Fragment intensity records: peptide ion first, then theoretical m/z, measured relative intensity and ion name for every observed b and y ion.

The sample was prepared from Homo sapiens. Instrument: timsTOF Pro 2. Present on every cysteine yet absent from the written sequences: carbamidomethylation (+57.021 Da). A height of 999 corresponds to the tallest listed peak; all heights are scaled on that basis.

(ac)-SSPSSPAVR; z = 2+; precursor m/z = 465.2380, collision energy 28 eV
442.277/356 "y4"
585.251/309 "b6"
616.341/523 "y6"
713.394/999 "y7"
800.426/727 "y8"

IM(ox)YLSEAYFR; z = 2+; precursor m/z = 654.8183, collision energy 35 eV
261.127/630 "b2"
424.190/606 "b3"
485.251/730 "y3"
556.288/530 "y4"
624.306/598 "b5"
685.330/120 "y5"
772.362/999 "y6"
885.446/369 "y7"
1048.510/521 "y8"
1195.545/357 "y9"

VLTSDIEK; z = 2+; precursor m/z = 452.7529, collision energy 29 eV
276.155/585 "y2"
389.239/819 "y3"
504.266/557 "y4"
591.298/603 "y5"
692.346/999 "y6"
805.430/571 "y7"

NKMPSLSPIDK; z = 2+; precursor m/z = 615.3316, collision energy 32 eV
243.145/530 "b2"
374.186/496 "b3"
472.277/999 "y4"
559.309/255 "y5"
758.387/463 "b7"
759.425/617 "y7"
856.477/939 "y8"
987.518/845 "y9"

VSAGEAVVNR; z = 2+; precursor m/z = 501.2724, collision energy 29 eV
289.162/375 "y2"
388.230/385 "y3"
444.209/460 "b5"
487.299/490 "y4"
558.336/754 "y5"
614.314/515 "b7"
687.378/999 "y6"
744.400/789 "y7"
815.437/549 "y8"
902.469/270 "y9"

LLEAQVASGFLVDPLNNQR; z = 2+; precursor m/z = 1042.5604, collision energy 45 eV
417.220/802 "y3"
427.255/546 "b4"
531.263/441 "y4"
555.314/416 "b5"
654.382/617 "b6"
725.419/285 "b7"
741.400/999 "y6"
812.451/252 "b8"
856.427/667 "y7"
955.496/487 "y8"
1016.541/332 "b10"
1068.580/609 "y9"
1129.625/256 "b11"
1215.648/382 "y10"
1228.694/227 "b12"
1272.670/311 "y11"
1359.702/378 "y12"
1430.739/449 "y13"

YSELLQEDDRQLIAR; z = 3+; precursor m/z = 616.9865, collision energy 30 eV
359.240/403 "y3"
436.259/501 "y7++"
493.229/86 "b4"
558.294/486 "y9++"
600.383/111 "y5"
606.313/307 "b5"
622.323/544 "y10++"
678.865/848 "y11++"
735.407/344 "y12++"
756.484/160 "y6"
799.928/999 "y13++"
843.444/344 "y14++"

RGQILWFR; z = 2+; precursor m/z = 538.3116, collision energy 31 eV
322.187/434 "y2"
342.188/324 "b3"
455.272/999 "b4"
508.267/387 "y3"
568.357/372 "b5"
621.351/273 "y4"
734.435/273 "y5"
754.436/150 "b6"
862.493/423 "y6"
901.504/226 "b7"
919.515/434 "y7"

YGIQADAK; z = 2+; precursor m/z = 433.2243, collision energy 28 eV
221.092/559 "b2"
532.273/842 "y5"
533.272/481 "b5"
645.357/500 "y6"
702.378/999 "y7"

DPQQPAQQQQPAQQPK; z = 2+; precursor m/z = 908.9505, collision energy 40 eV
372.224/496 "y3"
469.204/999 "b4"
1251.644/681 "y11"
1348.697/392 "y12"
1476.755/178 "y13"